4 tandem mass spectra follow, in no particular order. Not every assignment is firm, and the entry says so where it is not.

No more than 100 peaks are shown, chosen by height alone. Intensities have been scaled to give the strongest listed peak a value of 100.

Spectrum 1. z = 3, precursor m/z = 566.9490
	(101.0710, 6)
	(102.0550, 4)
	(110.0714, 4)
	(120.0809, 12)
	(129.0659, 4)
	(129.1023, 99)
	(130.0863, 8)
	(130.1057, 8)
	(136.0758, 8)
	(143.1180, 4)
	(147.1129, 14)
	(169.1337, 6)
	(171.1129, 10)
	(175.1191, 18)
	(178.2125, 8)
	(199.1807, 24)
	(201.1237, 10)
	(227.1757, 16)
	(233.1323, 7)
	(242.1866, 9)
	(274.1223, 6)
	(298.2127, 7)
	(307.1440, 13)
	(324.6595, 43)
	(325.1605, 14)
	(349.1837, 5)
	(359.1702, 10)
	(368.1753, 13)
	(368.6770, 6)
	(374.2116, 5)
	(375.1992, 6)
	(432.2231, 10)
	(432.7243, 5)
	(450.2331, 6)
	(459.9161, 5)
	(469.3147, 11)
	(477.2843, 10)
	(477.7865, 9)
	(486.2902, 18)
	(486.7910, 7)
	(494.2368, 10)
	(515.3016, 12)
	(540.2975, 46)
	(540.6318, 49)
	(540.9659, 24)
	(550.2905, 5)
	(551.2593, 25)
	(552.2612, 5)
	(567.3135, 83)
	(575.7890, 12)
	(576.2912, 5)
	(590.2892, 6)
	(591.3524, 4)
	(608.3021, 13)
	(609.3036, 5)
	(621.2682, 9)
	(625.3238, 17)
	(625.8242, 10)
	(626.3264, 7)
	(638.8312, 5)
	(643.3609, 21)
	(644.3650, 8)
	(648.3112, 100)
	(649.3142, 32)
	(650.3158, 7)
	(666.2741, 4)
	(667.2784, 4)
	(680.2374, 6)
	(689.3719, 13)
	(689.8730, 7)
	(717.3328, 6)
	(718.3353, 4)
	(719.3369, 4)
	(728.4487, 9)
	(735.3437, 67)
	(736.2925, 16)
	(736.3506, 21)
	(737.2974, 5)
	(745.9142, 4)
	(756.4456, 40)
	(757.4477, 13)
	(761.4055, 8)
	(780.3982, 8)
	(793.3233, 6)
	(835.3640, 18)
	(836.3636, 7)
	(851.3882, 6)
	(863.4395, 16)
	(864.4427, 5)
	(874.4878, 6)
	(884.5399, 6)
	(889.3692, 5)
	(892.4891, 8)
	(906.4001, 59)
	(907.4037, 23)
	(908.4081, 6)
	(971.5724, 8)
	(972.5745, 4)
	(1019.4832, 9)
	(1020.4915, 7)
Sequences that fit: {"ALKVC(cam)AIKS(ph)PGFGDR": "99%"}
Fragment matches: 120.0809 -> Imm-F; 175.1191 -> y1; 324.6595 -> y6²⁺; 325.1605 -> y6²⁺ iso1; 359.1702 -> y7-H3PO4²⁺; 477.2843 -> b9-H3PO4²⁺; 477.7865 -> b9-H3PO4²⁺ iso1; 494.2368 -> y4; 551.2593 -> y5; 552.2612 -> y5 iso1; 643.3609 -> b6; 644.3650 -> b6 iso1; 648.3112 -> y6; 649.3142 -> y6 iso1; 650.3158 -> y6 iso2; 717.3328 -> y7-H3PO4; 718.3353 -> y7-H3PO4 iso1; 728.4487 -> a7; 756.4456 -> b7; 757.4477 -> b7 iso1; 884.5399 -> b8

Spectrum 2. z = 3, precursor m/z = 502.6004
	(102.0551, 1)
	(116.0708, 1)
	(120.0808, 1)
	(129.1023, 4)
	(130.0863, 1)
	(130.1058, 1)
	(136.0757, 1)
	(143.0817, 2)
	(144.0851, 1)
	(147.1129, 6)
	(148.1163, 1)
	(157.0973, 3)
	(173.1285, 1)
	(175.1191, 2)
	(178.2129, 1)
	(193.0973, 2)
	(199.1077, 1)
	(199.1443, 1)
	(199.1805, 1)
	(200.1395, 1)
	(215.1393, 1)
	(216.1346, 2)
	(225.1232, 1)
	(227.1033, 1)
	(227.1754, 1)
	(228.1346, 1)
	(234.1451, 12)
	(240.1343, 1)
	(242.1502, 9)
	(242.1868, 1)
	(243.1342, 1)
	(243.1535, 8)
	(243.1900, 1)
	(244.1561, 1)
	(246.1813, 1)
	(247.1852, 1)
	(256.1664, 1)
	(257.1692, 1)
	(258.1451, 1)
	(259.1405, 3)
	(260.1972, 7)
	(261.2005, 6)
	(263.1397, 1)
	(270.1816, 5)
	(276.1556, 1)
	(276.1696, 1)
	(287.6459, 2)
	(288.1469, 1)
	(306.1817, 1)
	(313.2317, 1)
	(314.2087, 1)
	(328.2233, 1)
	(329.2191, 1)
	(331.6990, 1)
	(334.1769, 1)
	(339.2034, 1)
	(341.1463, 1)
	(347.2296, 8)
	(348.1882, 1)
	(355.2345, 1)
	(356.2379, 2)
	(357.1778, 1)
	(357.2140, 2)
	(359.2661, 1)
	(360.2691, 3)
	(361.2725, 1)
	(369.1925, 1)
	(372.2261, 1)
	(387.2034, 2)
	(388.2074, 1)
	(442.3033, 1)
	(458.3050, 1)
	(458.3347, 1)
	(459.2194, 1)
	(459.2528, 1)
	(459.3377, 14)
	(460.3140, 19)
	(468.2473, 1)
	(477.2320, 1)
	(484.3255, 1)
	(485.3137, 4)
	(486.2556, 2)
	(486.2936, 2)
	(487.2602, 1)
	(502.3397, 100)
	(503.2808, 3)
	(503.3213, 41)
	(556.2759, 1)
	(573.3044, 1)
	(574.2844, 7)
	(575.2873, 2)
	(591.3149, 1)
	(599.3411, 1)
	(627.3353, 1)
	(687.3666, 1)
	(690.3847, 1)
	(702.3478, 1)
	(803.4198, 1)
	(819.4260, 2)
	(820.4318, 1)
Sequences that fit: {"KLDKNLT(ph)IHESK": "95%"}
Fragment matches: 102.0551 -> Imm-E; 129.1023 -> y1-H2O; 130.0863 -> y1-NH3; 130.1058 -> y1-H2O iso1; 147.1129 -> y1; 148.1163 -> y1 iso1; 216.1346 -> y2-H2O; 234.1451 -> y2; 242.1868 -> b2; 329.2191 -> a3; 339.2034 -> b3-H2O; 357.2140 -> b3; 485.3137 -> b4

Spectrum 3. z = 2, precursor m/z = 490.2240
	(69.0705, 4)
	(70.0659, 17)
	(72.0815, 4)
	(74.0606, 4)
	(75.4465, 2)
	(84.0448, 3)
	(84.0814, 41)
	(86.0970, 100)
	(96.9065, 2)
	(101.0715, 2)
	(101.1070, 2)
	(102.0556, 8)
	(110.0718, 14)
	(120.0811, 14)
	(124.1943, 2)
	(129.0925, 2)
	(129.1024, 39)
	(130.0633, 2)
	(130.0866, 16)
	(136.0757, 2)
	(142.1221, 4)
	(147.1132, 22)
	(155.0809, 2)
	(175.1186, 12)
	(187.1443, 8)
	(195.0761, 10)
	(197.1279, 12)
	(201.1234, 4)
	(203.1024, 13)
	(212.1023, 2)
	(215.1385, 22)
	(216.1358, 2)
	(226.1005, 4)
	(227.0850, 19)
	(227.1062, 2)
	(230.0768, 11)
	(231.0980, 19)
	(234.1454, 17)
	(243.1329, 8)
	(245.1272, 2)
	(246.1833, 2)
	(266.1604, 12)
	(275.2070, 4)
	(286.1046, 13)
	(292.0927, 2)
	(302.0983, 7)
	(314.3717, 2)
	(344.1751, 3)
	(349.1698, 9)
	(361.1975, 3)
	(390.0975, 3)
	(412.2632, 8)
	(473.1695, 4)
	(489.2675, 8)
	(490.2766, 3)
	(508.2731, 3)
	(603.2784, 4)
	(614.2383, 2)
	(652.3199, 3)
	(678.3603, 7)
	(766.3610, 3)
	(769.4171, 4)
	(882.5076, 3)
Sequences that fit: unidentified

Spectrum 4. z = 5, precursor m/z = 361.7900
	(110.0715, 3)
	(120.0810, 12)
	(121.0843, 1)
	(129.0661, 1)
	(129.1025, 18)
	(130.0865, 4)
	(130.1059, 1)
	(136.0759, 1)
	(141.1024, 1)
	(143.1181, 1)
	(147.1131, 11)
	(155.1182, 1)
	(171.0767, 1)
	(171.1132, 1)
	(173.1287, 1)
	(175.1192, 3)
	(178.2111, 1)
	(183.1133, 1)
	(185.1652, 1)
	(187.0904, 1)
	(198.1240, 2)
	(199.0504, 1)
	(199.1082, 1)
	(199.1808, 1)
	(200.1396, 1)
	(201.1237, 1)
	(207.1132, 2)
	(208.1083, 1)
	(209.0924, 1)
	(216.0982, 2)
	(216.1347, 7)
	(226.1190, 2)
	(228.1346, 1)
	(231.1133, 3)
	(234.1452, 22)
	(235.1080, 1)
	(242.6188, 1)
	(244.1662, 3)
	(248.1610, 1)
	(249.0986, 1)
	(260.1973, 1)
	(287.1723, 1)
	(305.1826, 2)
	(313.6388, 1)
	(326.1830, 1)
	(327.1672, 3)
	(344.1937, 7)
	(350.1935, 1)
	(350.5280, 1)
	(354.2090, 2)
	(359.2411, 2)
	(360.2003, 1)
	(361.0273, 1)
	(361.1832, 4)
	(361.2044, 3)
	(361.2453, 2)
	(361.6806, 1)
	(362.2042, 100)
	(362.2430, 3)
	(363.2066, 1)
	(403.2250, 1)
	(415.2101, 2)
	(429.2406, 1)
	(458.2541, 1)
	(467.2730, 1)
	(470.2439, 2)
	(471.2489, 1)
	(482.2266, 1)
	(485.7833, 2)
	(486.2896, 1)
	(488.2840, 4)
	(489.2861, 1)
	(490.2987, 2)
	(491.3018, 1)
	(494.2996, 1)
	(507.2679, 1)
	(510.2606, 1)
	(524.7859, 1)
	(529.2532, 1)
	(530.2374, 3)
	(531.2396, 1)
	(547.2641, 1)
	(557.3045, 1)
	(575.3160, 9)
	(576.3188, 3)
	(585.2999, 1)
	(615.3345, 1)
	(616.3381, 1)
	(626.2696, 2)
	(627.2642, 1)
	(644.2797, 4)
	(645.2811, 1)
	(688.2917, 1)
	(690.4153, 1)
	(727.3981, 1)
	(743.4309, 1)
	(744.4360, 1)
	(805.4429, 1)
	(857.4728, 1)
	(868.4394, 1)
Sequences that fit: no peptide assigned

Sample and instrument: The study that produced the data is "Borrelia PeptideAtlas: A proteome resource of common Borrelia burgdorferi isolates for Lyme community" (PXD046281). The biological source of the sample is Borreliella burgdorferi. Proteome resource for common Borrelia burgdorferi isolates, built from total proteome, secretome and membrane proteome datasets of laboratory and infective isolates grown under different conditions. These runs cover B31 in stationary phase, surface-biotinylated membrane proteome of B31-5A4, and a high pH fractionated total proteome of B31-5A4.